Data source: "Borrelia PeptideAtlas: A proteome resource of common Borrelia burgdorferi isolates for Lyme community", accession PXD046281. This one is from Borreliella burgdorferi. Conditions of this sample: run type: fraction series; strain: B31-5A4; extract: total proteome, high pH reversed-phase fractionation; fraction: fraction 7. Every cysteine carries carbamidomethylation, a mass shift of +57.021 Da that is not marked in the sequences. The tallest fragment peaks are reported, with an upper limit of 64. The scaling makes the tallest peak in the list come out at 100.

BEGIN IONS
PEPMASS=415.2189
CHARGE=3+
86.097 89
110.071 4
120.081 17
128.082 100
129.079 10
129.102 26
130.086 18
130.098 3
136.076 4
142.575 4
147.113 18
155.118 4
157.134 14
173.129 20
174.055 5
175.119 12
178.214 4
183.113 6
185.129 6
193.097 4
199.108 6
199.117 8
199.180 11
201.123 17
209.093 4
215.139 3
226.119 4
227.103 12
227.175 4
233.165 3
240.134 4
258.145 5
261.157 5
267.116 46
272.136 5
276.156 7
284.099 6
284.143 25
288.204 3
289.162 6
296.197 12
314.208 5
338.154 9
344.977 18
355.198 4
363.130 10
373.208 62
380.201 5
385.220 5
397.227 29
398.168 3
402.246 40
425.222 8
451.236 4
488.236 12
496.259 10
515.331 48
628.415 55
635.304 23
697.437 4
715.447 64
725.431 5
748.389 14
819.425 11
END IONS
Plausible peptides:
1. [Acetyl]-EIDESINILR 0.65
2. [Acetyl]-EIDESIINLR 0.25
The peaks leave doubt about the order of one residue pair.
Measured neutral mass: 1242.635 Da
Fragment assignments for the first candidate: imm(L/I) = 86.097, y1+ = 175.119, y2+ = 288.204, y4+ = 515.331, y5+ = 628.415, y6-H2O+ = 697.437, y6+ = 715.447